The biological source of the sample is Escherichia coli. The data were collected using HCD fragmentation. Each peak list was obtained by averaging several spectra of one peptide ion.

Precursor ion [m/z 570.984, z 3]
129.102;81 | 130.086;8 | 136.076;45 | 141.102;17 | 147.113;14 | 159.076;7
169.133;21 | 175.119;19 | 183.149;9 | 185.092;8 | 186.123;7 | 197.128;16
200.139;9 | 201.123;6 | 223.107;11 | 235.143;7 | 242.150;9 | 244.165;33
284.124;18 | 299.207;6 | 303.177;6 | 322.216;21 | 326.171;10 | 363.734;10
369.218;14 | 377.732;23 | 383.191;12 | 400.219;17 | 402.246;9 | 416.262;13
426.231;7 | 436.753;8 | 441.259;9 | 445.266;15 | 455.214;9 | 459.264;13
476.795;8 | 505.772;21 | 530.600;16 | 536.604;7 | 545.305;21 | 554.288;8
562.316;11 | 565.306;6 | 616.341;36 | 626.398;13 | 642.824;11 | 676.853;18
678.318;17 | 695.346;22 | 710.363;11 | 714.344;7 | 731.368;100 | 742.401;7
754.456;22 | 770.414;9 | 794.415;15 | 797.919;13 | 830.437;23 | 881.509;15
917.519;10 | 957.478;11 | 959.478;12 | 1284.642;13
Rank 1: KVAKPVEEVN(deam)AEIQR
Certainty: 99%
PTMs: deamidation on N10
Bond coverage: 10 of 14
Source protein: Peptide deformylase (def, P0A6K3)
Protein positions: 16-30
Species: Escherichia coli
Fragment annotation:
129.102;81 = unknown | 130.086;8 = unknown | 136.076;45 = unknown | 141.102;17 = b3-H2O^2 | 147.113;14 = unknown | 159.076;7 = unknown
169.133;21 = unknown | 175.119;19 = y1 | 183.149;9 = unknown | 185.092;8 = unknown | 186.123;7 = unknown | 197.128;16 = unknown
200.139;9 = unknown | 201.123;6 = unknown | 223.107;11 = unknown | 235.143;7 = unknown | 242.150;9 = unknown | 244.165;33 = unknown
284.124;18 = unknown | 299.207;6 = b3 | 303.177;6 = y2 | 322.216;21 = unknown | 326.171;10 = internal-PVE | 363.734;10 = unknown
369.218;14 = unknown | 377.732;23 = unknown | 383.191;12 = unknown | 400.219;17 = unknown | 402.246;9 = unknown | 416.262;13 = y3
426.231;7 = unknown | 436.753;8 = unknown | 441.259;9 = b8^2 | 445.266;15 = unknown | 455.214;9 = internal-PVEE | 459.264;13 = unknown
476.795;8 = unknown | 505.772;21 = unknown | 530.600;16 = unknown | 536.604;7 = unknown | 545.305;21 = y4 | 554.288;8 = internal-PVEEV
562.316;11 = unknown | 565.306;6 = p-NH3^3 | 616.341;36 = y5 | 626.398;13 = unknown | 642.824;11 = y11^2 | 676.853;18 = unknown
678.318;17 = unknown | 695.346;22 = unknown | 710.363;11 = unknown | 714.344;7 = y6-NH3 | 731.368;100 = y6 | 742.401;7 = unknown
754.456;22 = unknown | 770.414;9 = unknown | 794.415;15 = unknown | 797.919;13 = unknown | 830.437;23 = y7 | 881.509;15 = b8
917.519;10 = unknown | 957.478;11 = unknown | 959.478;12 = y8 | 1284.642;13 = y11